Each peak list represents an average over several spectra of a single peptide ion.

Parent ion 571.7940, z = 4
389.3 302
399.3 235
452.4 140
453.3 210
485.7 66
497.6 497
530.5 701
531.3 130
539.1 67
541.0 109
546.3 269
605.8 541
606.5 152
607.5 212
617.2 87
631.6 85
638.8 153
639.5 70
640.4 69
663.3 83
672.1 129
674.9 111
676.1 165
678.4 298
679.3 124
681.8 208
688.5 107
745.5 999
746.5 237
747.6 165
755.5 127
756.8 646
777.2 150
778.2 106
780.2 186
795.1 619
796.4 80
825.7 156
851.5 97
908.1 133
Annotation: y3 399.3; y4 546.3; y5 617.2; y6 777.2; y6^2 389.3; y9^2 539.1; y10^2 607.5; y11^2 672.1; y12^2 745.5; y12^3 497.6; y13^2 795.1; y13^3 530.5; y14^2 851.5; y15^2 908.1; y15^3 605.8; y16^3 638.8; y17^3 681.8; b6-H2O 678.4; b6-H2O+i 679.3
Proposed sequence: QLEVLIVFEHALDC(+57.02)AFSHR
Reliability: almost certain, 99%
Close rivals: nothing close
Modifications: carbamidomethylation on C14
Chemical formula: C103H158N28O29S
Calculated mass: 2283.1470 Da
Intensity explained: 65%
Bonds covered: 13 of 18
Organism: Schizosaccharomyces pombe
Residues the ladder does not order: Q1-L2, A11-D13, S17-R19

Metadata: Sample source (organism): Schizosaccharomyces pombe. Fragmentation by CID. Fragment tolerance: 0.5 m/z.